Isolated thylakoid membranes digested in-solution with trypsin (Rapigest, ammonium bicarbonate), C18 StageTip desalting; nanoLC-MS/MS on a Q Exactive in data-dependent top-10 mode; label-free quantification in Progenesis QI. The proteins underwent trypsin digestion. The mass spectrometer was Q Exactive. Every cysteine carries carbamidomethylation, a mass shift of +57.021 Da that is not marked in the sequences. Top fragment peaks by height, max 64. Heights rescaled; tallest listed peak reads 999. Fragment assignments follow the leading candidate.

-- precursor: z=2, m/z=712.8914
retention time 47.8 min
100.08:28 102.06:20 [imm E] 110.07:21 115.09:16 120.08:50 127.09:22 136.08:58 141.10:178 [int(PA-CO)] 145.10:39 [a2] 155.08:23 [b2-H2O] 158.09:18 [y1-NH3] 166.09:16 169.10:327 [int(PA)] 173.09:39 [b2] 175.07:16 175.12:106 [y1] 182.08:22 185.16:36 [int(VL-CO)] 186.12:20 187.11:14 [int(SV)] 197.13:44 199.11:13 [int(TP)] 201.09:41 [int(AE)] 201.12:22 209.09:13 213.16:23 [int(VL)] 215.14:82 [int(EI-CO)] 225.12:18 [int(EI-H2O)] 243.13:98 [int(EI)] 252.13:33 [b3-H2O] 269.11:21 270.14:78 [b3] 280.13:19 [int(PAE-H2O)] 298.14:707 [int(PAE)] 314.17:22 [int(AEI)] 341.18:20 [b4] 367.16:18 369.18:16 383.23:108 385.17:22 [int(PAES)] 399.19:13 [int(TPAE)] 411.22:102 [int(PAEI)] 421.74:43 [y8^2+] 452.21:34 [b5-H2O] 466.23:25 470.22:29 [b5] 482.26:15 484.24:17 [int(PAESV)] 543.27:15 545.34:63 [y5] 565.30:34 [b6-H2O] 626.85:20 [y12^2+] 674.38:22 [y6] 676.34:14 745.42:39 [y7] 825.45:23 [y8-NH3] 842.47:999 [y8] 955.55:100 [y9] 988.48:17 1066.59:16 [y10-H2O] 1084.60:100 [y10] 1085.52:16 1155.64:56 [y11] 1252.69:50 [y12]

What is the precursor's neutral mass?
A neutral mass of 1423.768 Da follows from (m/z − 1.00728) × 2.

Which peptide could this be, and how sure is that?
ATPAEIPAESVLAR
Confidence: 0.99